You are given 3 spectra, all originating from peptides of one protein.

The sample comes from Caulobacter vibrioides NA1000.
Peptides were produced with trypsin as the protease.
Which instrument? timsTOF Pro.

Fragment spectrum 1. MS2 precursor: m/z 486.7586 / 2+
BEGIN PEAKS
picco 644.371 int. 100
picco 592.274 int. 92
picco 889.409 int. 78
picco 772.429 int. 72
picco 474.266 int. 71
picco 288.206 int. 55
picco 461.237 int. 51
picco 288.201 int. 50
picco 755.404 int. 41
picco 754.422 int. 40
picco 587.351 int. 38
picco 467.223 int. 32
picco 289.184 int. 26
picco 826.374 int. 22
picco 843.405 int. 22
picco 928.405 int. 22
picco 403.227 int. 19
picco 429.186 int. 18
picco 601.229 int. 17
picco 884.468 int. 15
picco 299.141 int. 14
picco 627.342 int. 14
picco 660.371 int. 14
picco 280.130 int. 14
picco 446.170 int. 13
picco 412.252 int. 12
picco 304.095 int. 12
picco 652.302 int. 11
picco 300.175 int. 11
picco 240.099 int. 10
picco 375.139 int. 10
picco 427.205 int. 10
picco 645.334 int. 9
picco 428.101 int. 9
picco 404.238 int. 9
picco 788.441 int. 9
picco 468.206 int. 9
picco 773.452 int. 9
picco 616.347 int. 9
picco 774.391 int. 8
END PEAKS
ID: AEQGLADLR
Match confidence: near certain, 99%
Assignments:
288.201  y2
403.227  y3
474.266  y4
587.351  y5
627.342  y6-NH3
644.371  y6
754.422  y7-H2O
755.404  y7-NH3
772.429  y7

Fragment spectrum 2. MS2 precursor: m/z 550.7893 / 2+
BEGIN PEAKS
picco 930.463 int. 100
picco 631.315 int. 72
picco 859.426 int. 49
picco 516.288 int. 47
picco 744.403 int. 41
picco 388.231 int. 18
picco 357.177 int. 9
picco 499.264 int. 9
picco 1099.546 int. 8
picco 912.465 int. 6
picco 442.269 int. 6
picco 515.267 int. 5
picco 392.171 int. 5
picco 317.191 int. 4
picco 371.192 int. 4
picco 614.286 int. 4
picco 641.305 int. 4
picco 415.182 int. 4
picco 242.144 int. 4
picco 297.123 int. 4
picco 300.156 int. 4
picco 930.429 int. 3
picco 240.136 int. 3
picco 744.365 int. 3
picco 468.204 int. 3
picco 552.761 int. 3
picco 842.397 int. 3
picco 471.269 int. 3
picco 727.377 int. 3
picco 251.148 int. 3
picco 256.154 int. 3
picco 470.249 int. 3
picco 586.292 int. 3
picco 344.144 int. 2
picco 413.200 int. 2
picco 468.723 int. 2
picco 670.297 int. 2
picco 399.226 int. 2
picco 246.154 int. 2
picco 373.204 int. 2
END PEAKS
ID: AVADLDQAAAR
Match confidence: near certain, 99%
Assignments:
246.154  y2
300.156  internal-ADL
317.191  y3
344.144  internal-DLD
357.177  b4
388.231  y4
399.226  internal-VADL
415.182  internal-ADLD
499.264  y5-NH3
515.267  y10++
516.288  y5
614.286  y6-NH3
631.315  y6
727.377  y7-NH3
744.403  y7
842.397  y8-NH3
859.426  y8
930.463  y9

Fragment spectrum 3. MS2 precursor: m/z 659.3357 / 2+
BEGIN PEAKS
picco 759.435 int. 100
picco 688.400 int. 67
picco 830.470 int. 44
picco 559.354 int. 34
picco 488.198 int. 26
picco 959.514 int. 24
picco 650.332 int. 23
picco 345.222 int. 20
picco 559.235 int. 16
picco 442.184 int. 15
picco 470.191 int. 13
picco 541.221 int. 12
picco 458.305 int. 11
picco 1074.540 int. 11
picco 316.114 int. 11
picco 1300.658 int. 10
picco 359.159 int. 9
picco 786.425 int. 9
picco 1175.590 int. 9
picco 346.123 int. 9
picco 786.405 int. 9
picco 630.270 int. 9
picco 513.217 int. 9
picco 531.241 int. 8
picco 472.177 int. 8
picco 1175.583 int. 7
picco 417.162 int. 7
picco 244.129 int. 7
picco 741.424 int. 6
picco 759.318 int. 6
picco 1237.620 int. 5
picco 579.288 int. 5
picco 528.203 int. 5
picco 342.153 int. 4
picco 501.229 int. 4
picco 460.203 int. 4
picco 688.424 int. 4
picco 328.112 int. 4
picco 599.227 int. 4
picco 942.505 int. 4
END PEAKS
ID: AATDEAAETLAVR
Match confidence: near certain, 99%
Assignments:
244.129  b3
316.114  internal-DEA
328.112  internal-TDE-H2O
345.222  y3
346.123  internal-TDE
359.159  b4
417.162  internal-ATDE
458.305  y4
460.203  a5
470.191  b5-H2O
488.198  b5
531.241  a6
541.221  b6-H2O
559.235  b6
559.354  y5
579.288  y11-H2O++
630.270  b7
650.332  precursor-H2O++
688.400  y6
741.424  y7-H2O
759.318  b8
759.435  y7
830.470  y8
959.514  y9
1074.540  y10
1175.590  y11

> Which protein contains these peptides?
Polar flagellum positioning protein pflI (pflI, A0A0H3CB90).

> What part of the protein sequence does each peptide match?
AVADLDQAAAR (43-53), AEQGLADLR (54-62), AATDEAAETLAVR (63-75).

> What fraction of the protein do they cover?
That is 33 of 194 residues, so 17%.